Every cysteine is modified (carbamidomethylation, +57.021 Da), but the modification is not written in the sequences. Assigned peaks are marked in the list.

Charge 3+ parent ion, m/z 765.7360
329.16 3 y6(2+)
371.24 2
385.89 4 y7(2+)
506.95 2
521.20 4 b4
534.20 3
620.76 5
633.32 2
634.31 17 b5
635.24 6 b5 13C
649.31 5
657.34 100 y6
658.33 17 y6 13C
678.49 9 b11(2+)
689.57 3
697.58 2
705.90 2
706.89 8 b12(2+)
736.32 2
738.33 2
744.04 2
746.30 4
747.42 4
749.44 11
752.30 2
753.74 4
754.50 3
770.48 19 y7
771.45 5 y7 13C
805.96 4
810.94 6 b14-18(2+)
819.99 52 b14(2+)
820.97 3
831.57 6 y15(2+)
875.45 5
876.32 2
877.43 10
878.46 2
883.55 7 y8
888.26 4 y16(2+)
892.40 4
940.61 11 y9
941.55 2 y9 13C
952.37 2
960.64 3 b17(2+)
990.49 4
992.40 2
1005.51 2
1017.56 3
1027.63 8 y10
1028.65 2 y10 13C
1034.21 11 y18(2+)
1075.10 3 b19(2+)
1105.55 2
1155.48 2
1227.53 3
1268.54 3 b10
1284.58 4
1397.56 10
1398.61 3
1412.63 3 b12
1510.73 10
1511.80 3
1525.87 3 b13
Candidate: LDYELKPM(+15.99)DFSGIIPALQTK [very high, 99%]
Molecular formula: C105H167N23O32S
Monoisotopic mass: 2294.1868 Da
Precursor error: -0.3 ppm
Backbone bonds with an ion: 10 of 19
From protein: Glutamine-binding periplasmic protein (glnH, P0AEQ5)
Taxon: Escherichia coli
Precursor neutral mass: 2294.186 Da
Residues whose order the peaks leave open: L1-D2, Y3-E4, K6-F10, P15-L17, Q18-T19

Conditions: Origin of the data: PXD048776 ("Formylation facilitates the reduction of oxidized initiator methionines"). Material from Escherichia coli was analysed. Sample conditions: method: C18 nanoLC, Orbitrap Fusion Lumos, positive mode, DDA CID. Proteins were cut into peptides with trypsin. Fragment ions were generated by CID. Expect fragment mass errors of up to 0.5 m/z.